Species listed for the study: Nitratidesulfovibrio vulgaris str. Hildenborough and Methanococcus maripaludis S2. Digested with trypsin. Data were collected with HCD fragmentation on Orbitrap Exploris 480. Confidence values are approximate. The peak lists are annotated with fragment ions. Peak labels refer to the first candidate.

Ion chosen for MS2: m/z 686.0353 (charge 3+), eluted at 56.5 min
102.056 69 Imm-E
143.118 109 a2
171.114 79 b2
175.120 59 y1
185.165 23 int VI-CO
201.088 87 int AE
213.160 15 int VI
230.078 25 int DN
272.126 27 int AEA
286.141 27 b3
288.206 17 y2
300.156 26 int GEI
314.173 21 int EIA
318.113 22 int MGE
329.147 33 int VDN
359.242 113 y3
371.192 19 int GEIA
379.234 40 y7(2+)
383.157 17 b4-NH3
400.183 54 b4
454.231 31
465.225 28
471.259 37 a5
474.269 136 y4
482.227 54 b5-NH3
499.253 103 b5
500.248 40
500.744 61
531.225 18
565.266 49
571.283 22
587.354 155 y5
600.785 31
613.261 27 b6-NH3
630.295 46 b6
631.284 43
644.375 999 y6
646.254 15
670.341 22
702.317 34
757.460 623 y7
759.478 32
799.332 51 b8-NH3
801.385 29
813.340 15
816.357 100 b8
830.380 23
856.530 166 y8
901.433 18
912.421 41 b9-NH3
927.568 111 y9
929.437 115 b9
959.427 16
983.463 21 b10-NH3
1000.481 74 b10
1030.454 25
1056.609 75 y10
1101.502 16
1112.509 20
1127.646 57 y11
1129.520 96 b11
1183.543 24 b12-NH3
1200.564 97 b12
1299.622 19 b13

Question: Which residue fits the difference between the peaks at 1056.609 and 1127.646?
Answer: The residue mass of alanine (A) is 71.037, which matches the gap of 71.037.

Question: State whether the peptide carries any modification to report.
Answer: No, none to report.

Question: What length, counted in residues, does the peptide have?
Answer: Its length is 20 residues.

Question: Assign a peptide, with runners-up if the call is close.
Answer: AVDNVMGEIAEAVIGLDALR
Certainty: almost certain

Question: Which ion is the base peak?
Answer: For m/z 644.375, the assignment is y6: the last 6 residues (GLDALR), charge 1+.

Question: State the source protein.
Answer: Enolase (eno, Q72F92, Nitratidesulfovibrio vulgaris), residues 67 to 86.